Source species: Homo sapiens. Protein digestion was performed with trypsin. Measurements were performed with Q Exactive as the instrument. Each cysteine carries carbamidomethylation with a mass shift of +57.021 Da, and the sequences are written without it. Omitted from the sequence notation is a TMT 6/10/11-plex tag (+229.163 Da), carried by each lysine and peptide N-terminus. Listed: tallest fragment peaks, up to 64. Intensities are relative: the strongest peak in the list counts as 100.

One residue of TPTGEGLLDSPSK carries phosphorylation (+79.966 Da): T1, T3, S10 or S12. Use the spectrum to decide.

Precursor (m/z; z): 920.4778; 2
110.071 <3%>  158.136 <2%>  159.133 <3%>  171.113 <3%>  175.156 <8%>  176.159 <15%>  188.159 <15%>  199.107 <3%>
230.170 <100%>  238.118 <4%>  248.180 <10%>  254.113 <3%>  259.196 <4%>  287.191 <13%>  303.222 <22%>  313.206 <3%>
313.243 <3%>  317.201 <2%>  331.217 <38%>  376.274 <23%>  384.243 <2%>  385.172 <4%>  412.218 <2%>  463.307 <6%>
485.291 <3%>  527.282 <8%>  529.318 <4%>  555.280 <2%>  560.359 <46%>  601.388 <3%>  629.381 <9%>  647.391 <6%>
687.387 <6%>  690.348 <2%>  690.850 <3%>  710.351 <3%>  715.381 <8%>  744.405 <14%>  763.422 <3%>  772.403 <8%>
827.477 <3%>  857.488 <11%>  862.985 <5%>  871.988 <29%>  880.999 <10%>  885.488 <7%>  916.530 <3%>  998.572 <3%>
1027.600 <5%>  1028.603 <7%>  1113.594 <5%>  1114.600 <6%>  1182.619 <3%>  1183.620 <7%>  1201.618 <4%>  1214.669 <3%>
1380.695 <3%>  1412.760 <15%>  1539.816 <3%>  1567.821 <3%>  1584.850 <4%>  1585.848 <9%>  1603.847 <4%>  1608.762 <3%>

The evidence from y2 at 463.307 and y3 at 560.359 fits S10 and not S12. S10 accounts for b5 at 715.381, b6 at 772.403 and b7 at 885.488, which T3 cannot do. Agreement with b1 at 331.217, b6 at 772.403 and b7 at 885.488 is found for S10 but not for T1. site: S10 | peptide: TPTGEGLLDS(ph)PSK.

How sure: confident, 99%
Peak labels: {"intact tag": 230.170, "a1": 303.222, "b1": 331.217, "y1": 376.274, "int(PTGE)": 385.172, "y2": 463.307, "b3": 529.318, "int(PTGEGL)": 555.280, "y3": 560.359, "y4-H3PO4": 629.381, "a5": 687.387, "b5": 715.381, "y5-H3PO4": 744.405, "b6": 772.403, "y6-H3PO4": 857.488, "b7": 885.488, "b8": 998.572, "y8-H3PO4": 1027.600, "b9": 1113.594, "b9 13C": 1114.600, "b10-H3PO4": 1182.619}